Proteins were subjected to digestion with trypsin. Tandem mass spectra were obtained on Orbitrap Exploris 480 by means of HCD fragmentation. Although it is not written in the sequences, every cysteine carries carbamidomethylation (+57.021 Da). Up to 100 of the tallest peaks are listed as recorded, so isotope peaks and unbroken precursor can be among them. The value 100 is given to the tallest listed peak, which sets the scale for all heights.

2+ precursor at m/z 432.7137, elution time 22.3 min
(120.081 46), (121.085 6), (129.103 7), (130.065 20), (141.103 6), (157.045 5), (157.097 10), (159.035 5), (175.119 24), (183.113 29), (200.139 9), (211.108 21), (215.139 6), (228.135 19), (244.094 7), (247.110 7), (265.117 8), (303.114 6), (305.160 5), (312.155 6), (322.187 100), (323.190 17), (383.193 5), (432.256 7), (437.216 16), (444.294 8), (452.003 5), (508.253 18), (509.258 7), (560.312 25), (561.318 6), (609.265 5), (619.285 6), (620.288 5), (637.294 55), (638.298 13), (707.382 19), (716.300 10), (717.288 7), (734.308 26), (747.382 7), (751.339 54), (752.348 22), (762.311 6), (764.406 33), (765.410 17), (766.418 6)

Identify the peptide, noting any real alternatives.
1. LNEADFR	very strong, 99%

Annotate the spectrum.
y1 175.119, y2 322.187, y3 437.216, y4 508.253, y5 637.294, y6 751.339, b2 228.135, y2-17 305.160, y5-18 619.285, y6-17 734.308, b2-17 211.108, a2 200.139, internal NE 244.094, F immonium 120.081, F immonium 13C 121.085, y2 13C 323.190, y4 13C 509.258, y5 13C 638.298, y6 13C 752.348